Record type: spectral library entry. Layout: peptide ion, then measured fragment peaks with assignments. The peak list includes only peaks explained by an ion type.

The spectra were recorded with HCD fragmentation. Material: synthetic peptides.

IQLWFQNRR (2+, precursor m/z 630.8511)
112.087 13 imm(R-NH3)
120.081 9 imm(F)
159.092 15 imm(W)
175.119 41 y1
214.155 14 a2
225.123 22 b2-NH3
242.150 100 b2
300.169 8 int LW
355.234 23 b3
428.236 12 y3-NH3
453.739 11 y6^2
510.281 18 y7^2
556.295 19 y4-NH3
565.800 14 y8-NH3^2
574.309 27 y8^2
622.342 9 prec-NH3^2
703.363 44 y5-NH3
720.391 9 y5
889.443 47 y6-NH3
906.470 10 y6
1002.527 46 y7-NH3
1019.549 10 y7
1130.587 11 y8-NH3
Probability correct: 99%